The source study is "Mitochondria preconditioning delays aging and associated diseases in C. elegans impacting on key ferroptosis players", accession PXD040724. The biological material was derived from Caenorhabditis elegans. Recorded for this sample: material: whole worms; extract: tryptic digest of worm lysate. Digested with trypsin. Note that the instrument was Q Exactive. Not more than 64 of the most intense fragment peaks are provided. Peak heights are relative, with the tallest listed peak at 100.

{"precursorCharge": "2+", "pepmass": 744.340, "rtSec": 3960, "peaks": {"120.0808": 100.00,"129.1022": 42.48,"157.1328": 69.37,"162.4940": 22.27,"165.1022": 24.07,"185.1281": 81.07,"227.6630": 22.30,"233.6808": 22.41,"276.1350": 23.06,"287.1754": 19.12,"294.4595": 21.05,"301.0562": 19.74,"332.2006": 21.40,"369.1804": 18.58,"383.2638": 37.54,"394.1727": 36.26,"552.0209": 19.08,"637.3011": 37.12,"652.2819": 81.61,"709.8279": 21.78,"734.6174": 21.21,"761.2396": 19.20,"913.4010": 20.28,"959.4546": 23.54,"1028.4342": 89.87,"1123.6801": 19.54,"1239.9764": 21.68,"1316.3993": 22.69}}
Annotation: 120.0808 -> imm. F; 129.1022 -> y1-H2O; 157.1328 -> a2; 185.1281 -> b2; 276.1350 -> int(FQ); 332.2006 -> b3; 394.1727 -> y3; 637.3011 -> y5; 652.2819 -> y10++; 913.4010 -> y7; 1028.4342 -> y8
Best match: ALFQDEFKDC(+57.02)SK, probability 90%
Modified residues: carbamidomethylation on C10; Formula: C65H98N16O22S; Monoisotopic mass: 1486.6762 Da; Bonds covered: 6 of 11; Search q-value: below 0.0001; Source protein: T20D4.11-like domain-containing protein (CELE_D1086.3, O17725); Location: 104-115; Order not shown by the fragments: A1-L2, E6-F7, K8-D9, C10-K12